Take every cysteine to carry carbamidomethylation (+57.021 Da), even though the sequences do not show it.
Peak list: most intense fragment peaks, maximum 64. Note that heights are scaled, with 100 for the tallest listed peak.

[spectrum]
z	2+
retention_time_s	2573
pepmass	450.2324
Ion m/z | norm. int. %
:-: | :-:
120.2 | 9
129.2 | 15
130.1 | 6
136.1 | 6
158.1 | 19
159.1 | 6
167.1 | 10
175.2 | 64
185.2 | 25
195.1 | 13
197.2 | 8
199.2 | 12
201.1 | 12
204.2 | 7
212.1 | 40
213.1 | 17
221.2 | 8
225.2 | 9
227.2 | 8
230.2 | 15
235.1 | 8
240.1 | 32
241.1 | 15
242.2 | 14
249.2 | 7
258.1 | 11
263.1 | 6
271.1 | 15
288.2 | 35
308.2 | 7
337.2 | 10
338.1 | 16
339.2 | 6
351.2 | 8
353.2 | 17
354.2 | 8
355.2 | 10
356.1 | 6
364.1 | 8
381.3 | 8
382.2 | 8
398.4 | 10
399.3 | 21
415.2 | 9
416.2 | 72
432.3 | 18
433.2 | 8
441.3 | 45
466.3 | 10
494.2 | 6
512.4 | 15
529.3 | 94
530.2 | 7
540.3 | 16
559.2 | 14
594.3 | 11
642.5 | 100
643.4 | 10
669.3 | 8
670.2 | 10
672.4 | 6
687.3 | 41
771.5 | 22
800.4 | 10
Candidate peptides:
  QEPQELR | 98%
Formula: C37H62N12O14
Calculated monoisotopic mass: 898.4508 Da
Matched intensity: 40%
Cleavages seen: 5 of 6
Protein match: Uncharacterized protein FLJ40521 (Q8N7P7)
Protein positions: 438-444
Precursor neutral mass: 898.450 Da
Residues whose order the peaks leave open: Q4-E5
Labelled peaks:
175.2	y1
288.2	y2
642.5	y5
771.5	y6
258.1	b2
355.2	b3
158.1	y1-NH3
271.1	y2-NH3
399.3	y3-H2O
240.1	b2-H2O
337.2	b3-H2O
338.1	b3-NH3
466.3	b4-NH3
594.3	b5-H2O
230.2	a2
441.3	precursor-H2O^2
643.4	y5 iso1

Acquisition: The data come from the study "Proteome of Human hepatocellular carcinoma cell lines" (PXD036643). In terms of species, the sample is from Homo sapiens. Sample details: run type: fraction series; strain: HCCLM3; material: cultured cells; health: hepatocellular carcinoma; medium: DMEM with 10% fetal bovine serum; extract: whole-cell lysate tryptic peptides, high-pH reversed-phase fractionated; fraction: 3. Protein cleavage by trypsin. Instrument used: Q Exactive HF. Fragmentation used: HCD. Fragments were measured at unit resolution, so match them within 0.5 m/z.